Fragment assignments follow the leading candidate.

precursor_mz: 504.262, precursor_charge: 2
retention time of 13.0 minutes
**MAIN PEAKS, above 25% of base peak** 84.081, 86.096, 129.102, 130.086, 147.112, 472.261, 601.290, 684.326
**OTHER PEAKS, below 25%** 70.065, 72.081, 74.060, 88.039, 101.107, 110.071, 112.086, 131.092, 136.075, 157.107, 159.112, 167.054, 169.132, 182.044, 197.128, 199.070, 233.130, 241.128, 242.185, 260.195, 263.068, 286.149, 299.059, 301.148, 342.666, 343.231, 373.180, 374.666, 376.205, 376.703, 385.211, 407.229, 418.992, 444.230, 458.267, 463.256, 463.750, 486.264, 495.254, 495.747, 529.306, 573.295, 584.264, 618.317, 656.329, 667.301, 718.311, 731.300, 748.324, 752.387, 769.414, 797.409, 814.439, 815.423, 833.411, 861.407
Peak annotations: 147.112 y(1), 260.195 y(2), 407.229 y(3), 286.149 b(2), 373.180 b(3), 486.264 b(4), 601.290 b(5), 301.148 b(5)++, 748.324 b(6), 374.666 b(6)++, 861.407 b(7), 129.102 y(1)-H2O, 130.086 y(1)-NH3, 242.185 y(2)-H2O, 343.231 y(3)-CH4SO, 618.317 y(5)-NH3, 584.264 b(5)-NH3, 684.326 b(6)-CH4SO, 731.300 b(6)-NH3, 797.409 b(7)-CH4SO, 458.267 a(4), 573.295 a(5), 833.411 a(7), 472.261 p-CH4SO++, 495.254 p-H2O++, 495.747 p-NH3++, 263.068 int. DM(+15.99), 84.081 imm K-NH3, 86.096 imm L/I, 88.039 imm D, 101.107 imm K, 112.086 imm R-NH3
Matches:
* RESLDM(+15.99)IK, probability 99%
Mods: oxidation on M6
Molecular formula: C41H74N12O15S
Bond coverage: 6 of 7
Observed mass: 1006.509 Da
Order not fixed by the main ion series: R1-E2

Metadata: Digestion enzyme: trypsin. Fragment ions were generated by HCD.